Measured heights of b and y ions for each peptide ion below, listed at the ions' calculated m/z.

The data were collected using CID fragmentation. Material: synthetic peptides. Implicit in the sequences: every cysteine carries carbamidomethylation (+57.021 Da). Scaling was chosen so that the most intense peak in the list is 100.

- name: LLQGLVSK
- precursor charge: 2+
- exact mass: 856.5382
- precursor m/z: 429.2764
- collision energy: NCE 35
m/z (Th) | intensity | assignment
----- | ----- | -----
147.113 | 1 | y1
223.652 | 1 | y4 2+
227.175 | 34 | b2
234.145 | 4 | y2
316.192 | 8 | y6 2+
333.213 | 4 | y3
355.234 | 11 | b3
372.734 | 4 | y7 2+
412.255 | 1 | b4
446.297 | 1 | y4
503.319 | 31 | y5
525.340 | 2 | b5
624.408 | 3 | b6
631.377 | 100 | y6
711.440 | 1 | b7
744.461 | 5 | y7

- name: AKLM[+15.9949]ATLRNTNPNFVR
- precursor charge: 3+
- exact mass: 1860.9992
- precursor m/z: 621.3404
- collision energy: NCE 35
m/z (Th) | intensity | assignment
----- | ----- | -----
175.119 | 1 | y1
200.139 | 3 | b2
211.132 | 1 | y3 2+
266.152 | 1 | b5 2+
268.153 | 1 | y4 2+
274.187 | 1 | y2
313.223 | 3 | b3
316.675 | 2 | b6 2+
316.679 | 2 | y5 2+
373.217 | 1 | b7 2+
373.701 | 1 | y6 2+
421.256 | 1 | y3
424.225 | 1 | y7 2+
451.268 | 2 | b8 2+
460.259 | 1 | b4
481.246 | 1 | y8 2+
508.289 | 1 | b9 2+
531.296 | 1 | b5
535.299 | 1 | y4
558.813 | 4 | b10 2+
559.297 | 4 | y9 2+
615.835 | 4 | b11 2+
615.839 | 4 | y10 2+
632.344 | 12 | b6
632.352 | 12 | y5
664.361 | 1 | b12 2+
666.363 | 10 | y11 2+
701.881 | 14 | y12 2+
721.383 | 2 | b13 2+
745.428 | 2 | b7
746.394 | 4 | y6
775.399 | 35 | y13 2+
794.917 | 3 | b14 2+
831.941 | 100 | y14 2+
844.451 | 3 | b15 2+
847.442 | 1 | y7
895.988 | 1 | y15 2+
901.529 | 1 | b8
961.485 | 2 | y8
1015.572 | 1 | b9
1116.619 | 1 | b10
1117.586 | 1 | y9
1230.662 | 1 | b11
1230.670 | 1 | y10
1331.718 | 1 | y11

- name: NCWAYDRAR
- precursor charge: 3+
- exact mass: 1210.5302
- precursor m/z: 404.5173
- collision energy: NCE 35
m/z (Th) | intensity | assignment
----- | ----- | -----
175.119 | 1 | y1
201.632 | 1 | y3 2+
246.156 | 1 | y2
259.146 | 2 | y4 2+
275.081 | 19 | b2
340.677 | 12 | y5 2+
376.196 | 42 | y6 2+
461.160 | 3 | b3
469.236 | 100 | y7 2+
483.698 | 1 | b7 2+
519.217 | 1 | b8 2+
532.197 | 1 | b4
549.251 | 17 | y8 2+
680.347 | 1 | y5
695.261 | 1 | b5
810.288 | 1 | b6

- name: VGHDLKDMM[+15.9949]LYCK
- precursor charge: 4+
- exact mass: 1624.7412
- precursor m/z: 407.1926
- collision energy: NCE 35
m/z (Th) | intensity | assignment
----- | ----- | -----
147.113 | 2 | y1
154.075 | 1 | y2 2+
157.097 | 1 | b2
205.095 | 1 | b4 2+
217.459 | 1 | b6 3+
235.607 | 2 | y3 2+
255.801 | 1 | b7 3+
292.149 | 3 | y4 2+
294.156 | 4 | b3
299.481 | 3 | b8 3+
307.143 | 10 | y2
325.685 | 1 | b6 2+
348.493 | 20 | b9 3+
365.667 | 2 | y5 2+
368.834 | 1 | y8 3+
383.198 | 6 | b7 2+
409.183 | 1 | b4
431.187 | 7 | y6 2+
440.542 | 6 | b11 3+
444.871 | 1 | y10 3+
448.718 | 6 | b8 2+
470.207 | 31 | y3
488.700 | 6 | y7 2+
490.558 | 15 | y11 3+
509.565 | 100 | y12 3+
522.267 | 46 | b5
552.748 | 27 | y8 2+
578.778 | 16 | b10 2+
583.291 | 18 | y4
609.290 | 1 | y9 2+
650.362 | 1 | b6
660.310 | 2 | b11 2+
666.803 | 3 | y10 2+
730.326 | 1 | y5
735.333 | 1 | y11 2+
763.844 | 1 | y12 2+
765.389 | 1 | b7
896.429 | 1 | b8
976.394 | 1 | y7

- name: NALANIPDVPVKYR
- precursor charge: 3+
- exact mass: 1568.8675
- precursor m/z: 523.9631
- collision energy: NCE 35
m/z (Th) | intensity | assignment
----- | ----- | -----
175.119 | 1 | y1
186.087 | 6 | b2
283.176 | 1 | y4 2+
299.171 | 18 | b3
331.703 | 1 | y5 2+
338.182 | 1 | y2
370.208 | 6 | b4
381.237 | 14 | y6 2+
438.751 | 1 | y7 2+
466.277 | 1 | y3
484.251 | 1 | b5
487.277 | 14 | y8 2+
543.819 | 7 | y9 2+
565.346 | 1 | y4
597.336 | 4 | b6
600.840 | 20 | y10 2+
636.359 | 100 | y11 2+
662.398 | 1 | y5
692.901 | 90 | y12 2+
694.388 | 16 | b7
698.385 | 1 | b13 2+
728.420 | 3 | y13 2+
761.467 | 1 | y6
809.415 | 2 | b8
876.494 | 1 | y7
908.484 | 1 | b9
973.547 | 1 | y8
1086.631 | 1 | y9

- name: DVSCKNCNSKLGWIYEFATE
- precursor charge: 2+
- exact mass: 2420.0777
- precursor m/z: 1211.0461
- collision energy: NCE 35
m/z (Th) | intensity | assignment
----- | ----- | -----
462.165 | 5 | b4
467.214 | 7 | y4
590.260 | 5 | b5
596.256 | 6 | y5
597.255 | 3 | b10 2+
682.308 | 3 | b12 2+
704.303 | 14 | b6
722.361 | 3 | y12 2+
759.320 | 21 | y6
775.348 | 4 | b13 2+
779.383 | 3 | y13 2+
831.890 | 10 | b14 2+
859.398 | 4 | y14 2+
864.334 | 14 | b7
872.404 | 14 | y7
913.422 | 13 | b15 2+
916.420 | 5 | y15 2+
977.943 | 29 | b16 2+
978.377 | 51 | b8
980.467 | 36 | y16 2+
1051.477 | 50 | b17 2+
1058.483 | 10 | y8
1060.482 | 27 | y17 2+
1065.409 | 20 | b9
1086.996 | 64 | b18 2+
1103.998 | 53 | y18 2+
1115.504 | 24 | y9
1137.520 | 61 | b19 2+
1153.533 | 100 | y19 2+
1193.504 | 71 | b10
1228.589 | 7 | y10
1306.588 | 49 | b11
1356.683 | 19 | y11
1363.609 | 21 | b12
1443.715 | 15 | y12
1549.689 | 61 | b13
1557.758 | 10 | y13
1662.773 | 88 | b14
1717.789 | 14 | y14
1825.836 | 24 | b15
1831.832 | 20 | y15
1954.879 | 12 | b16
1959.927 | 4 | y16

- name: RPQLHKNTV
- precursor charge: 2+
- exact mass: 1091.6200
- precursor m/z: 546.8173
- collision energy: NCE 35
m/z (Th) | intensity | assignment
----- | ----- | -----
219.134 | 5 | y2
254.161 | 13 | b2
316.685 | 1 | b5 2+
333.177 | 4 | y3
380.732 | 64 | b6 2+
382.220 | 10 | b3
420.240 | 11 | y7 2+
437.754 | 88 | b7 2+
461.272 | 51 | y4
468.767 | 26 | y8 2+
488.278 | 100 | b8 2+
495.304 | 27 | b4
598.331 | 22 | y5
632.363 | 81 | b5
711.415 | 8 | y6
760.458 | 93 | b6
839.473 | 8 | y7
874.501 | 13 | b7
936.526 | 2 | y8

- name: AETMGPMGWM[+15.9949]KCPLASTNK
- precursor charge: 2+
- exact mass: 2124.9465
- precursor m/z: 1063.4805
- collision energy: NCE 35
m/z (Th) | intensity | assignment
----- | ----- | -----
302.135 | 2 | b3
362.203 | 10 | y3
449.235 | 35 | y4
490.197 | 1 | b5
520.273 | 52 | y5
583.289 | 1 | y10 2+
587.249 | 5 | b6
633.357 | 11 | y6
698.779 | 4 | b12 2+
704.839 | 2 | y12 2+
718.290 | 8 | b7
730.409 | 100 | y7
770.359 | 3 | y13 2+
775.311 | 12 | b8
818.886 | 46 | y14 2+
839.366 | 7 | b15 2+
847.397 | 76 | y15 2+
882.882 | 6 | b16 2+
890.440 | 57 | y8
933.406 | 12 | b17 2+
961.391 | 29 | b9
963.441 | 85 | y17 2+
990.428 | 20 | b18 2+
1018.535 | 84 | y9
1108.426 | 15 | b10
1165.570 | 35 | y10
1236.521 | 13 | b11
1351.650 | 22 | y11
1396.552 | 40 | b12
1408.671 | 55 | y12
1493.604 | 5 | b13
1539.712 | 1 | y13
1606.688 | 43 | b14
1636.764 | 9 | y14
1677.726 | 43 | b15
1693.786 | 18 | y15
1764.758 | 10 | b16
1865.805 | 4 | b17

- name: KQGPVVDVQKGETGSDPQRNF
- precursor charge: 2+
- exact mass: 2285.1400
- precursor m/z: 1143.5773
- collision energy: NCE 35
m/z (Th) | intensity | assignment
----- | ----- | -----
411.235 | 1 | b4
436.230 | 2 | y3
510.303 | 1 | b5
540.314 | 1 | b10 2+
564.289 | 1 | y4
604.271 | 1 | y11 2+
609.372 | 3 | b6
633.346 | 1 | b12 2+
661.342 | 100 | y5
668.318 | 1 | y12 2+
683.870 | 1 | b13 2+
712.381 | 1 | b14 2+
724.399 | 14 | b7
732.347 | 1 | y13 2+
776.369 | 1 | y6
781.882 | 2 | y14 2+
813.410 | 1 | b16 2+
823.467 | 4 | b8
839.395 | 1 | y15 2+
861.936 | 1 | b17 2+
863.401 | 1 | y7
888.929 | 1 | y16 2+
920.422 | 3 | y8
938.463 | 1 | y17 2+
951.526 | 3 | b9
986.990 | 5 | y18 2+
1004.016 | 2 | b19 2+
1015.500 | 24 | y19 2+
1021.470 | 8 | y9
1061.038 | 7 | b20 2+
1079.530 | 12 | y20 2+
1079.621 | 12 | b10
1136.642 | 1 | b11
1150.512 | 1 | y10
1207.534 | 14 | y11
1265.685 | 5 | b12
1335.629 | 6 | y12
1366.733 | 2 | b13
1423.754 | 1 | b14
1463.687 | 4 | y13
1510.786 | 1 | b15
1562.756 | 18 | y14
1625.813 | 50 | b16
1677.783 | 6 | y15
1722.866 | 1 | b17
1776.851 | 2 | y16
1850.924 | 1 | b18
1875.920 | 1 | y17
1972.972 | 1 | y18

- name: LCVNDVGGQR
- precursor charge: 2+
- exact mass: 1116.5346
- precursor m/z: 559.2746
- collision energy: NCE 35
m/z (Th) | intensity | assignment
----- | ----- | -----
175.119 | 27 | y1
274.122 | 45 | b2
303.178 | 7 | y2
316.162 | 2 | y6 2+
360.199 | 15 | y3
373.183 | 23 | y7 2+
373.190 | 23 | b3
417.220 | 72 | y4
422.717 | 2 | y8 2+
487.233 | 24 | b4
502.733 | 38 | y9 2+
516.289 | 50 | y5
602.260 | 26 | b5
631.316 | 19 | y6
701.329 | 20 | b6
745.359 | 56 | y7
758.350 | 5 | b7
815.372 | 3 | b8
844.427 | 100 | y8
943.430 | 14 | b9
1004.458 | 2 | y9

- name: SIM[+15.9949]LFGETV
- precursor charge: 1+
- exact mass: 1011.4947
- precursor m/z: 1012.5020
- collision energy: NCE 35
m/z (Th) | intensity | assignment
----- | ----- | -----
348.159 | 5 | b3
348.177 | 5 | y3
461.243 | 11 | b4
552.266 | 9 | y5
608.311 | 33 | b5
665.333 | 33 | b6
665.350 | 33 | y6
794.375 | 92 | b7
812.386 | 25 | y7
895.423 | 100 | b8